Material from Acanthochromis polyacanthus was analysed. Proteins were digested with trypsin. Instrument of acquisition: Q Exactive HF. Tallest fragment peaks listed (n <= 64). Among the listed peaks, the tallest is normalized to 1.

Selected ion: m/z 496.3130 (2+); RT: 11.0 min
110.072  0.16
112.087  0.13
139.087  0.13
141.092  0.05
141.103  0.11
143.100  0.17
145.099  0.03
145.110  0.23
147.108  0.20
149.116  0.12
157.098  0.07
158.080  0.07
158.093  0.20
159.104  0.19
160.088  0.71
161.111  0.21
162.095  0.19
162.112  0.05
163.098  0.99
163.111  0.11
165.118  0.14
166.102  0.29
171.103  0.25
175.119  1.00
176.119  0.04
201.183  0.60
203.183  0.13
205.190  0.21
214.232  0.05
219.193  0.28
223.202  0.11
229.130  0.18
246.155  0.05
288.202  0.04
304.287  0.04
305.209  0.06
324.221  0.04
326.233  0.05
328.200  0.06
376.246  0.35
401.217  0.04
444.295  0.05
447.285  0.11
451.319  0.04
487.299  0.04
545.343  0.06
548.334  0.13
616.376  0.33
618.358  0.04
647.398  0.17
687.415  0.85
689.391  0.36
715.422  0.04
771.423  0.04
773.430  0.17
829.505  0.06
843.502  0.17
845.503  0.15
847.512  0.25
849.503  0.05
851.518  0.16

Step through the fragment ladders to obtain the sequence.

Given a precursor m/z of 496.3130 and a charge of 2+, the neutral mass equals 990.611 Da.

The y-ion series, read from the C-terminus, with a start of 19.018 (water plus a proton):
y1 175.119: +156.101 = R
y2 246.155: +71.036 = A
y4 444.295: +198.140 = tentatively V + V
y5 545.343: +101.048 = T
y6 616.376: +71.033 = A
What remains between the final y ion and the whole peptide (MH+)? 375.24 = A with the terminal +304.21

From the N-terminus, the b series, with one proton (1.007) as its origin:
b1 376.246: +375.239 = A with the terminal +304.21
b2 447.285: +71.039 = A
b3 548.334: +101.049 = T
b4 647.398: +99.064 = V
Last b ion to whole peptide (MH+, less water): 326.21 = an unassigned stretch

Across the two ladders, b 647.398 to the complement of y 246.155: 99.07 = V

The sequence assigned to this spectrum is (itraq8)-AATVVAR, and its computed mass is 990.613 Da.

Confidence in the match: 0.99
Assignments: y1 (175.12) | y2 (246.16) | y4 (444.30) | y5 (545.34) | y6 (616.38) | b1 (376.25) | b2 (447.29) | b3 (548.33) | b4 (647.40) | y1-17 (158.09) | y2-17 (229.13) | y3-17 (328.20) | precursor-18^2 (487.30) | Imm-R-17 (112.09)